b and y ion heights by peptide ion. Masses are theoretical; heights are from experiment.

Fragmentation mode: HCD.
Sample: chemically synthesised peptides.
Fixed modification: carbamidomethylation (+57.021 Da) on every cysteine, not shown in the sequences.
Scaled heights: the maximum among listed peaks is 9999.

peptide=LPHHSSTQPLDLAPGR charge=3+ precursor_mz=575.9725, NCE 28
-----
175.119;4443 y1
211.144;1924 b2
243.135;884 b4²⁺
329.193;4414 y3
400.230;4006 y4
419.743;7265 y8²⁺
444.720;4277 b8²⁺
493.246;3874 b9²⁺
513.314;5073 y5
549.788;960 b10²⁺
572.294;960 b5
607.302;2722 b11²⁺
628.341;9999 y6
760.374;1127 b7
838.478;6293 y8
888.432;5961 b8
-----

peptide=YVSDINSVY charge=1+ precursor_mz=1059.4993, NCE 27
-----
182.081;314 y1
263.139;4065 b2
281.150;767 y2
350.171;1781 b3
368.182;134 y3
465.198;9999 b4
482.225;400 y4
578.282;4465 b5
595.309;280 y5
692.325;2324 b6
710.336;52 y6
779.357;3715 b7
797.368;225 y7
878.425;1302 b8
-----

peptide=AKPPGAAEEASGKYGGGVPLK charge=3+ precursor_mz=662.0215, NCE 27
-----
147.113;453 y1
200.139;2041 b2
260.197;54 y2
297.192;176 b3
357.250;1121 y3
395.727;170 y8²⁺
459.774;83 y9²⁺
488.285;99 y10²⁺
513.340;64 y5
531.801;88 y11²⁺
567.319;400 y12²⁺
570.361;119 y6
597.809;89 b13²⁺
627.382;600 y7
631.841;107 y13²⁺
679.341;131 b14²⁺
731.880;84 y15²⁺
790.446;716 y8
795.910;434 y17²⁺
814.407;238 b18²⁺
844.436;2761 y18²⁺
851.426;84 b9
892.963;9999 y19²⁺
919.476;58 b20²⁺
975.562;105 y10
1062.594;107 y11
1133.631;60 y12
-----

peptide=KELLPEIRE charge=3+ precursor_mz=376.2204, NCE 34
-----
148.060;2973 y1
258.145;2971 b2
304.162;1468 y2
322.174;4895 y5²⁺
371.229;8847 b3
417.246;9999 y3
484.313;4550 b4
546.288;7397 y4
643.341;6762 y5
-----

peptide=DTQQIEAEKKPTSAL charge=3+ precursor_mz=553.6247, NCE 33
-----
132.102;9999 y1
203.139;3569 y2
217.082;9965 b2
290.171;595 y3
345.140;635 b3
372.734;822 y7²⁺
391.219;312 y4
437.256;320 y8²⁺
472.774;4260 y9²⁺
473.199;1019 b4
488.271;7084 y5
537.295;6786 y10²⁺
593.838;7997 y11²⁺
616.366;3833 y6
657.867;6806 y12²⁺
721.896;5605 y13²⁺
744.461;2917 y7
873.504;1432 y8
944.541;3239 y9
1073.584;2500 y10
1186.668;891 y11
-----

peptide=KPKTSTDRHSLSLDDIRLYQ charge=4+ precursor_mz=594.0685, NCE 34
-----
147.076;9999 y1
226.155;4333 b2
310.140;1792 y2
354.250;470 b3
380.204;1045 b10³⁺
417.898;662 b11³⁺
446.909;2595 b12³⁺
457.756;427 b8²⁺
522.946;2090 b14³⁺
526.286;1543 b9²⁺
539.290;341 y13³⁺
561.288;2683 b15³⁺
561.793;526 y9²⁺
569.802;3840 b10²⁺
579.325;3374 y4
618.335;442 y10²⁺
626.344;3017 b11²⁺
651.017;6572 b17³⁺
661.851;1865 y11²⁺
669.860;6332 b12²⁺
688.711;3364 b18³⁺
692.409;5297 y5
726.402;942 b13²⁺
743.066;4387 b19³⁺
758.404;420 b7
783.915;1191 b14²⁺
807.436;3908 y6
808.431;1907 y13²⁺
841.429;4170 b15²⁺
897.971;347 b16²⁺
922.463;5361 y7
1010.508;709 y17²⁺
1035.547;622 y8
1122.579;747 y9
-----

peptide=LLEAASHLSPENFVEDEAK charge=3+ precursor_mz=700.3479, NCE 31
-----
147.113;3188 y1
218.150;2243 y2
227.175;9999 b2
347.193;1293 y3
356.218;726 b3
361.695;617 b7²⁺
462.219;1896 y4
589.272;3415 y10²⁺
591.262;4113 y5
690.330;4157 y6
705.357;741 b13²⁺
722.383;884 b7
757.860;1567 y13²⁺
835.467;1034 b8
837.399;3449 y7
872.413;3186 y16²⁺
922.499;3239 b9
936.934;9530 y17²⁺
951.442;2180 y8
993.476;4204 y18²⁺
1148.595;904 b11
1177.537;4729 y10
1264.569;4511 y11
1377.653;1692 y12
-----